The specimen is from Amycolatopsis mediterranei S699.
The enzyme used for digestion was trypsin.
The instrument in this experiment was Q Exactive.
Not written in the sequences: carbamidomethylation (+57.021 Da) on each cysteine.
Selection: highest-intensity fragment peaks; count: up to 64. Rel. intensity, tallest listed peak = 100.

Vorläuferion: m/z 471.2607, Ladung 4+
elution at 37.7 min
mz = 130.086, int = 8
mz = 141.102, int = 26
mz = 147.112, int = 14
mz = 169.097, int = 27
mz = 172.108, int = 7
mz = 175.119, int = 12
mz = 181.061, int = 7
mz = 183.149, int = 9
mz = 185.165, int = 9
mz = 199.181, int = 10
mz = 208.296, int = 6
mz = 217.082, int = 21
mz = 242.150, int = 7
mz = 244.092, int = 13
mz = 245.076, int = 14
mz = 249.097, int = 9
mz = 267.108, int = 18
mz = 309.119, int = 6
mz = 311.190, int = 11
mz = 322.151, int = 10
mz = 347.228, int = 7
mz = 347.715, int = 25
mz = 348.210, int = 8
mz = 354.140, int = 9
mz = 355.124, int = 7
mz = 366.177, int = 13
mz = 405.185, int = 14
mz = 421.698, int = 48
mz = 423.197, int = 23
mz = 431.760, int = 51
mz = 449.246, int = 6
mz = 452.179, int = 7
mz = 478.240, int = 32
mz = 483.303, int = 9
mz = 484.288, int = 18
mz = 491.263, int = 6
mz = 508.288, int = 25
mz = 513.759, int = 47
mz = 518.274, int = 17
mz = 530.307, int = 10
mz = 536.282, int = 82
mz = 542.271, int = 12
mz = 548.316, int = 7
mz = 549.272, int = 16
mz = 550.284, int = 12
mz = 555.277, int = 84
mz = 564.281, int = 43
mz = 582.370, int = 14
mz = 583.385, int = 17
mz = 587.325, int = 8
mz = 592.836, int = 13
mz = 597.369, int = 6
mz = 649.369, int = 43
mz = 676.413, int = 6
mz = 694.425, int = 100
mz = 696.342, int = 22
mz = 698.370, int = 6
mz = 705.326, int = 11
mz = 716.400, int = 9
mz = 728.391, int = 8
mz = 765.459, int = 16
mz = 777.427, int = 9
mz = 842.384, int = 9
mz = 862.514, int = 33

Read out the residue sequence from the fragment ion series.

With m/z 471.2607 and charge 4+, the precursor has a neutral mass of 1881.014 Da.

y ladder as read from the C-terminus, with water plus a proton (19.018) as the base:
y1 147.112: +128.094 = K
y3 347.228: +200.116 = a mass that would fit L/I + S, or T + V
y4 484.288: +137.060 = H
y5 597.369: +113.081 = L/I
y6 694.425: +97.056 = P
y7 765.459: +71.034 = A
y8 862.514: +97.055 = P
What remains between the final y ion and the whole peptide (MH+)? 1019.51 = an open gap

Reading the b ions from the N-terminus, with a proton (1.007) as the start:
b2 267.108: +266.101 = a mass that would fit E + H
b3 366.177: +99.069 = V
b4 423.197: +57.020 = G
b5 536.282: +113.085 = L/I
b6 649.369: +113.087 = L/I
b7 777.427: +128.058 = Q

From b 777.427, y 862.514 and the neutral mass: 243.09 = a mass that would fit D + Q, or E + N, or G + W

Sequence with mass gaps: <266.101>VGLLQ<243.09>PAPLH<200.116>K. Read L as L or I.

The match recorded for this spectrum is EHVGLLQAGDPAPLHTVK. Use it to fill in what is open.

EH accounts for the 266.101 gap (calc. 266.102).
AGD accounts for the 243.09 gap (calc. 243.086).
TV accounts for the 200.116 gap (calc. 200.116).
Peptide mass: 1881.011 Da (calculated).

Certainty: near certain
Peak labels:
130.086  y(1)-NH3
141.102  internal PA-CO
147.112  y(1)
169.097  internal PA
242.150  internal LQ
244.092  internal AGD
249.097  b(2)-H2O
267.108  b(2)
347.228  y(3)
347.715  y(6) 2+
366.177  b(3)
405.185  b(4)-H2O
423.197  b(4)
431.760  y(8) 2+
484.288  y(4)
508.288  a(5)
518.274  b(5)-H2O
536.282  b(5)
548.316  internal PLHTV
550.284  b(11)-H2O 2+
597.369  y(5)
649.369  b(6)
676.413  y(6)-H2O
694.425  y(6)
765.459  y(7)
777.427  b(7)
862.514  y(8)